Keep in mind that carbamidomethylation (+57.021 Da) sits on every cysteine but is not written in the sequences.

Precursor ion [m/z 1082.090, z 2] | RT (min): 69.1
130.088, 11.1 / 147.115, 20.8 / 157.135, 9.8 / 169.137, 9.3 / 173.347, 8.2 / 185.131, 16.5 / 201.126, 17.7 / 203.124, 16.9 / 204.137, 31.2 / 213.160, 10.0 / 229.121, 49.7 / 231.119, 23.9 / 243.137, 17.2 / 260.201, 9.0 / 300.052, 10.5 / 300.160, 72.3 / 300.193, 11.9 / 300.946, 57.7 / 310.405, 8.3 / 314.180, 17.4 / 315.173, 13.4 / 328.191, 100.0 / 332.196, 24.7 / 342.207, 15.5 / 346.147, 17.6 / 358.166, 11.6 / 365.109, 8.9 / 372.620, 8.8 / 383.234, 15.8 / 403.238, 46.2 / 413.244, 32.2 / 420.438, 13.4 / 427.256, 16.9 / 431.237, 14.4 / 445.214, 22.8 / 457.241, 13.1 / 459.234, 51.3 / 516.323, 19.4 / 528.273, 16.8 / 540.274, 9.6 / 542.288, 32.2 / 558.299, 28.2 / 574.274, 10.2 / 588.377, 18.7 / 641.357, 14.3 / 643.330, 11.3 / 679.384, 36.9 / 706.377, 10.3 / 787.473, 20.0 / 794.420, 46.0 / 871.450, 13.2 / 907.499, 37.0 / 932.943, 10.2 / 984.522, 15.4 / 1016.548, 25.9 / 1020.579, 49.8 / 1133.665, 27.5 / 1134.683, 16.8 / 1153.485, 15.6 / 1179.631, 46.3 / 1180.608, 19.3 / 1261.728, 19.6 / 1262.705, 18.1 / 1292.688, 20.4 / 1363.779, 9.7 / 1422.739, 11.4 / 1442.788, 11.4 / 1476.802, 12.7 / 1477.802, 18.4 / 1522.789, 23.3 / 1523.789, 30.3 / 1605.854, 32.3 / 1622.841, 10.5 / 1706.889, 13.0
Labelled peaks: 147.115: y1, 204.137: y2, 332.196: y3, 403.238: y4, 516.323: y5, 679.384: y6, 794.420: y7, 907.499: y8, 1020.579: y9, 1133.665: y10, 1261.728: y11, 1476.802: y13, 1605.854: y14, 229.121: b2, 328.191: b3, 459.234: b4, 558.299: b5, 130.088: y1-NH3, 315.173: y3-NH3, 1016.548: y18-H2O(2+), 201.126: a2, 300.193: a3, 431.237: a4, 157.135: LA-CO internal, 185.131: LA internal, 203.124: VM-CO internal, 231.119: VM internal, 342.207: LLD internal, 346.147: DVM internal, 445.214: DVMV internal, 1477.802: y13+i
Sequence: LDVMVENTQILLDYLAQGK
Confidence: almost certain
Modifications: none | Molecular formula: C96H159N23O31S | Monoisotopic mass: 2162.1293 Da | Matched intensity: 53% | Bond coverage: 16 of 18 | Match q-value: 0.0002 | Protein's organism: Brochothrix thermosphacta | Measured neutral mass: 2162.165 Da

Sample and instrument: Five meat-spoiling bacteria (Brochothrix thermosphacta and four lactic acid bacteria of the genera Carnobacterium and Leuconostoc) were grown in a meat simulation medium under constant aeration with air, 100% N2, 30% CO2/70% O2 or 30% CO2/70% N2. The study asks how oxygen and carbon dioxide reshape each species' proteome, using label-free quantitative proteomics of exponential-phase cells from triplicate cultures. The sample: material: bacterial cells; medium: meat simulation medium; time: exponential growth phase. Proteins were subjected to digestion with trypsin. Instrument: Q Exactive HF-X, HCD.